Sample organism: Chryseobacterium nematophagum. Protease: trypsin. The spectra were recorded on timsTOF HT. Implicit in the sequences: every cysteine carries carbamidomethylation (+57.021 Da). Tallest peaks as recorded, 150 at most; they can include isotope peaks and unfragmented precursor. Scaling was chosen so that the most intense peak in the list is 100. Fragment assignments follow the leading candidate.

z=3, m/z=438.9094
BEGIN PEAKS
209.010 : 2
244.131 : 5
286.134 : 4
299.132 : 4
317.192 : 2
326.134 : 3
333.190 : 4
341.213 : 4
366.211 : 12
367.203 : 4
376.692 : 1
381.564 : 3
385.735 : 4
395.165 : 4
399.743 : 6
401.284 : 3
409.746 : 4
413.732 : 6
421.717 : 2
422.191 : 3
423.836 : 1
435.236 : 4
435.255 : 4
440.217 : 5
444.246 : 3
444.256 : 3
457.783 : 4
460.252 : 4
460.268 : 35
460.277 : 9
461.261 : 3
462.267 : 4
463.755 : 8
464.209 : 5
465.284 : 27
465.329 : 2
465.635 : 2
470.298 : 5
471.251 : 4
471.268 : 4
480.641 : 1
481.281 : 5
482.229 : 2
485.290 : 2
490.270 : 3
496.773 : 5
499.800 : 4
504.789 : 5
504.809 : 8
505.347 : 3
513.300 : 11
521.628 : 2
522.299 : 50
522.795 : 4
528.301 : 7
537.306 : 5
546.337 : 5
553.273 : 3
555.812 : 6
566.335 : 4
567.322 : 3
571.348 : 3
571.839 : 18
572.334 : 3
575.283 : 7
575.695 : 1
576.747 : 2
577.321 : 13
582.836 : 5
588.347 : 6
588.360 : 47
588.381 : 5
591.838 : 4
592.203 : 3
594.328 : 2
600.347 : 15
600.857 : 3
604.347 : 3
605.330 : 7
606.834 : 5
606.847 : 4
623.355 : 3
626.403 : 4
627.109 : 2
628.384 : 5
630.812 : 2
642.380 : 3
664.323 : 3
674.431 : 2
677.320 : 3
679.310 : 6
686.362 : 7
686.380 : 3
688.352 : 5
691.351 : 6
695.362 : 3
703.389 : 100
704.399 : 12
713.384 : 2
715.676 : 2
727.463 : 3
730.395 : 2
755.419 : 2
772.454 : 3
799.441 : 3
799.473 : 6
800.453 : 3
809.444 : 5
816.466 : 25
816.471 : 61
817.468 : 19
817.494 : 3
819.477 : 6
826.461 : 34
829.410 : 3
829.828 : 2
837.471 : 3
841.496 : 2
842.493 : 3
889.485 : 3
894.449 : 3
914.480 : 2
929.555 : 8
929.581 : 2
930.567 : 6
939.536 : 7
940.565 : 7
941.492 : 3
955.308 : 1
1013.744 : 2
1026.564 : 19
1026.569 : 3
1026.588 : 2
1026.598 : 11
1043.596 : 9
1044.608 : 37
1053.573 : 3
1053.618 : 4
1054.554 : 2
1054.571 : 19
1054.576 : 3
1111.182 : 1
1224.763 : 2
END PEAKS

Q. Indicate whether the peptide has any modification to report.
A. Negative.

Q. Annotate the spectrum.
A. a3+ at 244.131, y3+ at 460.268, y7++ at 465.284, LLDK internal at 470.298, b5-NH3+ at 482.229, y8-H2O++ at 513.300, y8++ at 522.299, y9++ at 571.839, y4+ at 588.360, y10-NH3++ at 591.838, b6-H2O+ at 594.328, y10++ at 600.347, y5-NH3+ at 686.362, y5+ at 703.389, y5+ 13C at 704.399, y6-NH3+ at 799.441, y6+ at 816.471, y6+ 13C at 817.468, y7+ at 929.555, y8-NH3+ at 1026.569, y8+ at 1043.596

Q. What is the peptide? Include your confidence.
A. DGVNLLDKWVR (0.99)

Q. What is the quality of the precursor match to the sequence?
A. The mass error is -2.1 ppm, as the calculated m/z is 438.9103.

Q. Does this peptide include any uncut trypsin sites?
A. 1 in total, after K8.